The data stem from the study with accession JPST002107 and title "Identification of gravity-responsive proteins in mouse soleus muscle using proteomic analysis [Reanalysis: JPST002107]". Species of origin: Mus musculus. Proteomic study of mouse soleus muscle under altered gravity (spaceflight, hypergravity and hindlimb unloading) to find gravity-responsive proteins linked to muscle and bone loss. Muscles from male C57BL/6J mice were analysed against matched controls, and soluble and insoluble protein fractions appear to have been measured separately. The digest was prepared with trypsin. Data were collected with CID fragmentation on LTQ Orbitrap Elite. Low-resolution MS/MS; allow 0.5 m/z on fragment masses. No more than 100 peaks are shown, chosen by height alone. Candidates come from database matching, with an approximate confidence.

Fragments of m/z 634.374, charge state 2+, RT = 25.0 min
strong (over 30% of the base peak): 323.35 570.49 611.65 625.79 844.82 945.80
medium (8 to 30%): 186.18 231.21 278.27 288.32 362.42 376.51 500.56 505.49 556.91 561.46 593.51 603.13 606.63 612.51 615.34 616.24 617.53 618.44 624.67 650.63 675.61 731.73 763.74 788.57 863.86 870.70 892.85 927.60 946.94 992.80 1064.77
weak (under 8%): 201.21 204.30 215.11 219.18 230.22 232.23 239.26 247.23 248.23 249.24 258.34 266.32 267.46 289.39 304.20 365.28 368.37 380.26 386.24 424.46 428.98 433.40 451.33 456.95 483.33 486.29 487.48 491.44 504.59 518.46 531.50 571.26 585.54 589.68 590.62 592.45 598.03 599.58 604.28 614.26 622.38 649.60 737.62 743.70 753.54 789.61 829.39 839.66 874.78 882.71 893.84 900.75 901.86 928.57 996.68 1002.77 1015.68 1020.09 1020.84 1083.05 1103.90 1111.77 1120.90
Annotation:
m/z 376.51: y4
m/z 505.49: y5 +E
m/z 618.44: y6 +I
m/z 731.73: y7 +I
m/z 844.82: y8 +L
m/z 945.80: y9 +T
m/z 570.49: y10++ +H(cam)
m/z 323.35: b2 +KH(cam)
m/z 424.46: b3 +T
m/z 650.63: b5 +LI
m/z 763.74: b6 +I
m/z 892.85: b7 +E
m/z 1020.84: b9 +GA
m/z 487.48: y5-H2O
m/z 874.78: b7-H2O
m/z 1002.77: b9-H2O
m/z 1103.90: b10-H2O
m/z 992.80: a9
m/z 625.79: precursor-H2O++
m/z 893.84: b7 isotope
m/z 946.94: y9 isotope
Ranking:
#1 KH(cam)TLIIEGATK (prob. 65%)
#2 K(cam)HTLIIEGATK (prob. 15%)
#3 (cam)-KHTLIIEGATK (prob. 10%)
Positional isomers that this scan does not fully resolve.
Protein match: Myosin-binding protein C, slow-type (Mybpc1, A0A571BEN1); Residues: 384-394; Precursor neutral mass: 1266.733 Da